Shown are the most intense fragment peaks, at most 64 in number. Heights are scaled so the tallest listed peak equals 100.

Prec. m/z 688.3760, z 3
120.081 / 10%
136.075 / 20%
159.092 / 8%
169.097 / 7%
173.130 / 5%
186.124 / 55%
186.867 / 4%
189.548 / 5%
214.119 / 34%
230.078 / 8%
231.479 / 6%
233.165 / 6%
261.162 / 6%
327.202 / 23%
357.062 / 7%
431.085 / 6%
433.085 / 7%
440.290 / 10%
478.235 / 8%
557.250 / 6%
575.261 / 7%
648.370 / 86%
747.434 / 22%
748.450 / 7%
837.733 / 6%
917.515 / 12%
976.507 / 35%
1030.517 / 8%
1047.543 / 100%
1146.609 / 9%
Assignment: NVLIVTNYVANDVSSTVVR
ID confidence: 0.90
Modifications: none
Error: +0.1 ppm
Explained intensity: 79%
Cleavages seen: 8 of 18
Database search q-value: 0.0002
Source protein: Nicotinamide-nucleotide adenylyltransferase (LOC113495149, A0A7E5VMK7)
Observed mass: 2062.106 Da
Order taken from the database: N1-V2, V5-Y8, N11-D12, S14-R19
Peaks accounted for: 648.37 [y6], 747.43 [y7], 976.51 [y9], 1047.54 [y10], 1146.61 [y11], 214.12 [b2], 327.20 [b3], 440.29 [b4], 917.52 [b8], 1030.52 [y10-NH3], 186.12 [a2], 230.08 [internal ND], 136.08 [immonium Y]

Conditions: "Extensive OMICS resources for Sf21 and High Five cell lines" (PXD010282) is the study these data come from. Species listed for the study: Spodoptera frugiperda and Trichoplusia ni. Cleavage enzyme: trypsin. Where isotope peaks gave a fragment's charge, it was converted to its singly charged m/z.